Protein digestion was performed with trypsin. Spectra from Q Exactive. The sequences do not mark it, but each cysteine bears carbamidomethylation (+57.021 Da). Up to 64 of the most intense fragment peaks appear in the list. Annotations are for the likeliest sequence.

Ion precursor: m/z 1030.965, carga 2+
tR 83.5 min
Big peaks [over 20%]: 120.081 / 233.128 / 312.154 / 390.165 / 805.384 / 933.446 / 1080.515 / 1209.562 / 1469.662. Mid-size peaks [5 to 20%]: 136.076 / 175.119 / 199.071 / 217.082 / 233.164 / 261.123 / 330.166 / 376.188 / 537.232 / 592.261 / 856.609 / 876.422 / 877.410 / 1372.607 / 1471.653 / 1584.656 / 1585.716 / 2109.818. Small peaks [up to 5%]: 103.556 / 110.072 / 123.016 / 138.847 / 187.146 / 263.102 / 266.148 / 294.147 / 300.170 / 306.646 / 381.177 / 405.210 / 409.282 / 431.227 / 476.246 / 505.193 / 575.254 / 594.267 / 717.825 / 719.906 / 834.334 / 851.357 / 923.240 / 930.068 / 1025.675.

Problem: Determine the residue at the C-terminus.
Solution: Arginine [R].

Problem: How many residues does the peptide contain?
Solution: The peptide is 18 residues long.

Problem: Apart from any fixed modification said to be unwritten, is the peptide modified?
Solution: None to report.

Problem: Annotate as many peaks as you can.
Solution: 120.081: imm. F; 136.076: imm. Y; 175.119: y1; 199.071: b2-H2O; 217.082: b2; 233.128: PY-CO internal; 261.123: PY internal; 263.102: FD internal; 312.154: b3-H2O; 330.166: b3; 376.188: LFD internal; 390.165: PYE internal; 405.210: y3; 476.246: y4; 505.193: DPYE internal; 537.232: PYEF internal; 592.261: b5; 805.384: y7; 876.422: y8; 933.446: y9; 1080.515: y10; 1209.562: y11; 1372.607: y12; 1469.662: y13

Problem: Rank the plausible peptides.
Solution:
#1 ESLFDPYEFGAPTMATER: very strong, 99%

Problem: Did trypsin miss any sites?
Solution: No missed sites.

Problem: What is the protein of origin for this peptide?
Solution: Borrelly (boly, Q7JVN4), residues 29 to 46.

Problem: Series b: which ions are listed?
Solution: b2, b3 and b5.

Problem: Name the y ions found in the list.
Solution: y1, y3, y4, y7, y8, y9, y10, y11, y12 and y13.